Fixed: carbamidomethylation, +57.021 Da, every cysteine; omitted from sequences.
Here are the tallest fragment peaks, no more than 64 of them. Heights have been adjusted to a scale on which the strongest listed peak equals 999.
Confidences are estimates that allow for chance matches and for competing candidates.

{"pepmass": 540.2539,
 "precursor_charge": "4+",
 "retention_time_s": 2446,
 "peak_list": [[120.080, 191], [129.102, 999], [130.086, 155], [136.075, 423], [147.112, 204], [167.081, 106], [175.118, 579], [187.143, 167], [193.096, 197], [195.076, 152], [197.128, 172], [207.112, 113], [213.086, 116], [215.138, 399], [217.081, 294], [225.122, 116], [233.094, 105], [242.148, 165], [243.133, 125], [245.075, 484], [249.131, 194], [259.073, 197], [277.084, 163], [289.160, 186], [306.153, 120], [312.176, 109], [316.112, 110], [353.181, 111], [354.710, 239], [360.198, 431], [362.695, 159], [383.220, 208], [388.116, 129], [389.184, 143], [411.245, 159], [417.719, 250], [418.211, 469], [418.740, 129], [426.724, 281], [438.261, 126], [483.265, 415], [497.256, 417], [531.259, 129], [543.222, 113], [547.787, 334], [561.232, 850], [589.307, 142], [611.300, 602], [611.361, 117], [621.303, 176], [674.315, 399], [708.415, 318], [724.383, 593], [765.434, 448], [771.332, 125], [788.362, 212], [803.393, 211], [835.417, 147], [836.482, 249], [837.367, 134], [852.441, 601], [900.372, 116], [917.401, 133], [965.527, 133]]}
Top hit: KMEGDLNEM[+15.9949]EIQLNHANR - 0.99
Mods: oxidation on M9 | Chemical formula: C87H144N28O32S2 | Monoisotopic mass: 2156.9943 Da | Bonds covered: 14 of 17
Peak assignments: 175.118 y1; 215.138 internal-EI-CO; 225.122 internal-EI-H2O; 242.148 internal-IQ; 243.133 internal-EI; 249.131 y4 2+; 259.073 internal-EM[+15.9949]-H2O; 277.084 internal-EM[+15.9949]; 289.160 y2; 306.153 y5 2+; 360.198 y3; 362.695 y6 2+; 389.184 b3; 418.211 y7-NH3 2+; 426.724 y7 2+; 483.265 y8 2+; 497.256 y4; 543.222 b5-H2O; 547.787 y9 2+; 561.232 b5; 589.307 y10-CH4SO 2+; 611.300 y5; 621.303 y10 2+; 674.315 b6; 724.383 y6; 771.332 b7-NH3; 788.362 b7; 835.417 y7-NH3; 852.441 y7; 900.372 b8-NH3; 917.401 b8; 965.527 y8

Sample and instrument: The sample was sourced from Mus musculus. Recorded for this sample: strain: C57BL/6J; material: quadriceps muscle; extract: multiplexed kinase inhibitor bead enrichment. Cleavage enzyme: trypsin. Instrument used: Q Exactive HF. Fragmentation used: HCD.